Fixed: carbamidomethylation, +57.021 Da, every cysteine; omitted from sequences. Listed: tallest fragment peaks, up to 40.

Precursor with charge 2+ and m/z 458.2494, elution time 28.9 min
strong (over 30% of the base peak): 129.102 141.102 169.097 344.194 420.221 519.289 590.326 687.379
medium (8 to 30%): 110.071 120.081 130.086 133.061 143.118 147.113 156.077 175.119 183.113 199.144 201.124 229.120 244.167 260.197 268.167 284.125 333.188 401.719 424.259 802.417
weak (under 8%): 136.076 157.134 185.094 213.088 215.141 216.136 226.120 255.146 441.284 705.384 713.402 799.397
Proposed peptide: LDPAVSTGR
How sure: confident
Other possibilities: none
Formula: C38H66N12O14
Bond coverage: 6 of 8
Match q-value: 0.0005
Source protein: Sucrase-isomaltase, intestinal (si, A0AC58HWA7)
Residues: 414-422
Observed mass: 914.484 Da
Identified fragments: {"141.102": "int PA-CO", "169.097": "int PA", "175.119": "y1", "185.094": "int DP-CO", "201.124": "a2", "213.088": "int DP", "229.120": "b2", "268.167": "int PAV", "284.125": "int DPA", "333.188": "y3", "344.194": "y7^2", "420.221": "y4", "519.289": "y5", "590.326": "y6", "687.379": "y7"}

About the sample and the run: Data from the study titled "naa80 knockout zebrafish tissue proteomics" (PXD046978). This sample is of Danio rerio origin. Protein cleavage by trypsin. Which instrument and fragmentation? Orbitrap Exploris 480 and HCD.